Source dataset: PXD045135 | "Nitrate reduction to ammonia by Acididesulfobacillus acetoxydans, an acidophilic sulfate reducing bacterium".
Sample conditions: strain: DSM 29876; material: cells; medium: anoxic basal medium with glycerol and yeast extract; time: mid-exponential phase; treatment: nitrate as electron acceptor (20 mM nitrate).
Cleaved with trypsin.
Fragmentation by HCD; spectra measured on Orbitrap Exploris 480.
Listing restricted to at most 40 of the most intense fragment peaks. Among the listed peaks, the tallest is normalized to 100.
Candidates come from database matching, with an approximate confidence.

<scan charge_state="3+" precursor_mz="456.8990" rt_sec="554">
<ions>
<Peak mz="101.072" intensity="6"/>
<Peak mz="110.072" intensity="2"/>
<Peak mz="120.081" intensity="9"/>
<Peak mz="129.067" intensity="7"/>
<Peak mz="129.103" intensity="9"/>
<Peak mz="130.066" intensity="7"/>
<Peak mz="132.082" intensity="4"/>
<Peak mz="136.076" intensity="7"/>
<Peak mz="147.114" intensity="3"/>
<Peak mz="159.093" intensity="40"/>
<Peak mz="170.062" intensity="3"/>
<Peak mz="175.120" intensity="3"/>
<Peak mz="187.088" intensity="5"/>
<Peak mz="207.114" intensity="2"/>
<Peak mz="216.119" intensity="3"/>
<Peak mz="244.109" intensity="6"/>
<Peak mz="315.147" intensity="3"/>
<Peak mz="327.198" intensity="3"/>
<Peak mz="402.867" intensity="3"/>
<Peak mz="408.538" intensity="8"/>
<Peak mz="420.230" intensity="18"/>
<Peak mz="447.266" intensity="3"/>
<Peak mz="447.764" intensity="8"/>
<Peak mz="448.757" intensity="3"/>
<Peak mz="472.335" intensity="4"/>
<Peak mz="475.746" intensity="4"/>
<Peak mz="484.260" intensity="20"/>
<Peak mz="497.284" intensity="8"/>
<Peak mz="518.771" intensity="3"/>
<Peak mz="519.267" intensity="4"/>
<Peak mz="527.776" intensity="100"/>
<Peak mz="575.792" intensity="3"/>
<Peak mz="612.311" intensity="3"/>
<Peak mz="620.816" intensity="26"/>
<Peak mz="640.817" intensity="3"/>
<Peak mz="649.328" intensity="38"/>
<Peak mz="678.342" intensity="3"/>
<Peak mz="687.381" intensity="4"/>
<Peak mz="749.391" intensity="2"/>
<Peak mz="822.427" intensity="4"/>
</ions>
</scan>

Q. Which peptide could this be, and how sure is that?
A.
  AGWSQGERPAGPR, confident

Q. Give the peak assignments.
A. 101.072 a2, 129.067 b2, 159.093 imm. W, 175.120 y1, 244.109 int(GW), 315.147 b3, 327.198 y6++, 420.230 y8++, 475.746 y9-NH3++, 484.260 y9++, 497.284 y5, 518.771 y10-H2O++, 519.267 y10-NH3++, 527.776 y10++, 620.816 y11++, 640.817 y12-NH3++, 649.328 y12++, 822.427 y8-NH3

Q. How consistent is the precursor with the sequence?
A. We calculate m/z 456.8971, so the error is +4.2 ppm.

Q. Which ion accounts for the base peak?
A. m/z 527.776 is due to y10++, that is, the last 10 residues (SQGERPAGPR), charge 2+.

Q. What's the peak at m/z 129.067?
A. At m/z 129.067: b2, corresponding to the first 2 residues (AG), charge 1+.